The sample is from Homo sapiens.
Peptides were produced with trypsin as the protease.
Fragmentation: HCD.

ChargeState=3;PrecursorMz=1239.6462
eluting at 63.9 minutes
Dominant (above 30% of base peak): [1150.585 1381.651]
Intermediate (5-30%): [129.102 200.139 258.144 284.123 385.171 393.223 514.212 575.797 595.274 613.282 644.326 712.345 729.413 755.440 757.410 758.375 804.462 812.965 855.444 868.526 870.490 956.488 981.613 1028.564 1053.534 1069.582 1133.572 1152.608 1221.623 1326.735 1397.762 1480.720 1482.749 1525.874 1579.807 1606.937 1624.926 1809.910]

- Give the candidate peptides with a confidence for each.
  1. KQ(deam)SLGELIGTLNAAKVPADTEVVC(cam)APPTAYIDFAR, 0.99

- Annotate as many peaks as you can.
  393.22,y3
855.44,y7
956.49,y8
1053.53,y9
1150.59,y10
575.80,y10++
1221.62,y11
1381.65,y12
1480.72,y13
1579.81,y14
1809.91,y16
258.14,b2
644.33,b6
757.41,b7
870.49,b8
1028.56,b10
1326.74,b13
1397.76,b14
1525.87,b15
1624.93,b16
812.97,b16++
1069.58,b21++
1133.57,y10-NH3
1606.94,b16-H2O
804.46,b16-NH3++
729.41,a7
200.14,AK internal
284.12,PAD internal
385.17,PADT internal
514.21,PADTE internal
613.28,PADTEV internal

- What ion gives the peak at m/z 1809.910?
  The peak at m/z 1809.910 is y16: the last 16 residues (TEVVCAPPTAYIDFAR), charge 1+.